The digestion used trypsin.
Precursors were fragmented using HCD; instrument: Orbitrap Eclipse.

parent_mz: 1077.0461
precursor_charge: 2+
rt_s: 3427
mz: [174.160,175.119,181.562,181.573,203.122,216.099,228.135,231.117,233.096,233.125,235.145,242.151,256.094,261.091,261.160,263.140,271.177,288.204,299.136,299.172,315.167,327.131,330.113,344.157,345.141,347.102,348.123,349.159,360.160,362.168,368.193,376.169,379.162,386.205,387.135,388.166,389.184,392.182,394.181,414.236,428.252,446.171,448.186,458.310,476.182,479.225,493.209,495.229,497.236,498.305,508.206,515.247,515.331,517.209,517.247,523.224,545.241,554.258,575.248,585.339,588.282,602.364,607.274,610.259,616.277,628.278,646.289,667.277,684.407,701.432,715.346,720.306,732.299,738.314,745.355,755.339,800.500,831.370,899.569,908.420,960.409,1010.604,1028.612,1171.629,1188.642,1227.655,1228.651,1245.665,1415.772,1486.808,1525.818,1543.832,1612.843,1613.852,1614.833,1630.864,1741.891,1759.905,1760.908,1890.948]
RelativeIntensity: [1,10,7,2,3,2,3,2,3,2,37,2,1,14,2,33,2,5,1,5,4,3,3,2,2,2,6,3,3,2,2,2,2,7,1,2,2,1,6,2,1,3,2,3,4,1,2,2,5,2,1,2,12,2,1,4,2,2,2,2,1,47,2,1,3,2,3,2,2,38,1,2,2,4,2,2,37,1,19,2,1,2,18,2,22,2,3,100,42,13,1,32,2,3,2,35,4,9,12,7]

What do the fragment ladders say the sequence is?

The precursor at m/z 1077.0461, charge 2+, has a neutral mass of 2152.078 Da.

y-ion series, C-terminus onward, starting at 19.018 (water plus a proton):
y1 175.119: +156.101 = R
y2 288.204: +113.085 = L/I
y? 458.310: +170.106 = maybe A + V, or G + L/I; order not shown
y? 515.331: +57.021 = G
y? 602.364: +87.033 = S
y? 701.432: +99.068 = V
y? 800.500: +99.068 = V
y? 899.569: +99.069 = V
y? 1028.612: +129.043 = E
y? 1188.642: +160.030 = C(+57.02)
y? 1245.665: +57.023 = G
y? 1415.772: +170.107 = maybe A + V, or G + L/I; order not shown
y? 1486.808: +71.036 = A
y? 1543.832: +57.024 = G
y? 1630.864: +87.032 = S
y? 1759.905: +129.041 = E
y? 1890.948: +131.043 = M
MH+ minus the last y ion: 262.14 = maybe V + Y; order not shown

b ions, from the N-terminus, starting at a proton (1.007):
b2 263.140: +262.133 = maybe V + Y; order not shown
b3 394.181: +131.041 = M
b4 523.224: +129.043 = E
b5 610.259: +87.035 = S
b6 667.277: +57.018 = G
b7 738.314: +71.037 = A
b? 908.420: +170.106 = maybe A + V, or G + L/I; order not shown

Sequence with mass gaps: [gap 262.133]MESGA[gap 170.106]GC[+57.0215]EVVVSG[gap 170.106]LR. L stands for leucine or isoleucine, which have the same mass.

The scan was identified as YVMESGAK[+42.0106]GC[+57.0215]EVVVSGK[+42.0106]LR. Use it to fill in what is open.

262.133 Da is YV, whose residues add up to 262.132.
170.106 Da is K[+42.0106], whose residues add up to 170.106.
170.106 Da is K[+42.0106], whose residues add up to 170.106.
The peptide's calculated mass is 2152.066 Da.

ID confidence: 90%
Matched peaks:
| m/z | ion |
|---|---|
| 175.119 | y1+ |
| 288.204 | y2+ |
| 458.310 | y3+ |
| 515.331 | y4+ |
| 602.364 | y5+ |
| 701.432 | y6+ |
| 800.500 | y7+ |
| 899.569 | y8+ |
| 1028.612 | y9+ |
| 1188.642 | y10+ |
| 1245.665 | y11+ |
| 1415.772 | y12+ |
| 1486.808 | y13+ |
| 1543.832 | y14+ |
| 1630.864 | y15+ |
| 1759.905 | y16+ |
| 1890.948 | y17+ |
| 263.140 | b2+ |
| 394.181 | b3+ |
| 523.224 | b4+ |
| 610.259 | b5+ |
| 667.277 | b6+ |
| 738.314 | b7+ |
| 908.420 | b8+ |
| 271.177 | y2-NH3+ |
| 498.305 | y4-NH3+ |
| 585.339 | y5-NH3+ |
| 684.407 | y6-NH3+ |
| 1010.604 | y9-H2O+ |
| 1227.655 | y11-H2O+ |
| 1525.818 | y14-H2O+ |
| 1612.843 | y15-H2O+ |
| 1741.891 | y16-H2O+ |
| 376.169 | b3-H2O+ |
| 720.306 | b7-H2O+ |
| 235.145 | a2+ |
| 495.229 | a4+ |
| 203.122 | internal VM-CO |
| 216.099 | internal SGA |
| 228.135 | internal K[+42.0106]G |
| 231.117 | internal VM |
| 233.096 | internal ME-CO |
| 242.151 | internal AK[+42.0106] |
| 261.091 | internal ME |
| 299.172 | internal GAK[+42.0106] |
| 315.167 | internal SGK[+42.0106] |
| 330.113 | internal MES-H2O |
| 345.141 | internal ESGA |
| 347.102 | internal GC[+57.0215]E |
| 348.123 | internal MES |
| 360.160 | internal VME |
| 386.205 | internal SGAK[+42.0106] |
| 388.166 | internal K[+42.0106]GC[+57.0215] |
| 414.236 | internal VSGK[+42.0106] |
| 428.252 | internal SGK[+42.0106]L |
| 446.171 | internal GC[+57.0215]EV |
| 517.209 | internal K[+42.0106]GC[+57.0215]E |
| 1613.852 | y15-H2O+ isotope |
| 1760.908 | y16+ isotope |